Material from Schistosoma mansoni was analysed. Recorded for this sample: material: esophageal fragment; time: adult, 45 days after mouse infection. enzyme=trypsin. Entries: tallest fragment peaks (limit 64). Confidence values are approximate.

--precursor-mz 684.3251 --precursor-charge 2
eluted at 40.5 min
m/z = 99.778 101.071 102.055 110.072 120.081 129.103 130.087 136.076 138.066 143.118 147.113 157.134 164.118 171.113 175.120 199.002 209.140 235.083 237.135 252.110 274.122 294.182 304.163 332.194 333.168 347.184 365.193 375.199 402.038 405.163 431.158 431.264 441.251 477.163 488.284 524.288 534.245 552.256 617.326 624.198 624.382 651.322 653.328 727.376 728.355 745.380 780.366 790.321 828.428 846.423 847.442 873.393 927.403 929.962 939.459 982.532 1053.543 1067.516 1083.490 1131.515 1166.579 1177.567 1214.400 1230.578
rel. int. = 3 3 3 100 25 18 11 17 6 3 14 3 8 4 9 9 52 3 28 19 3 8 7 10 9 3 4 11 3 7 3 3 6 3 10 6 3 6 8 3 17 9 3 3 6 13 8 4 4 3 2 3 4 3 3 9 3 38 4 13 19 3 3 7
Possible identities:
  HVNSNVEM[Oxidation]FFK | very high
Modified residues: oxidation on M8; Molecular formula: C61H90N16O18S; Precursor error: +1.2 ppm; Matched intensity: 61%; Cleavages seen: 8 of 10; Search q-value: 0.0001; Order not shown by the fragments: N3-N5
Fragment assignments: 102.055: imm. E; 110.072: imm. H; 120.081: imm. F; 129.103: y1-18; 130.087: y1-17; 147.113: y1; 209.140: a2; 237.135: b2; 294.182: y2; 333.168: b3-18; 441.251: y3; 524.288: y4-64; 534.245: b5-18; 552.256: b5; 651.322: b6; 653.328: y5-64; 780.366: b7; 927.403: b8; 1067.516: y9-64; 1131.515: y9; 1166.579: y10-64; 1230.578: y10
Apparently also in the isolation window: QSYDMQELAER, charge 2, m/z 685.31; its peaks: 175.120: y1; 304.163: y2; 375.199: y3; 488.284: y4; 617.326: y5; 745.380: y6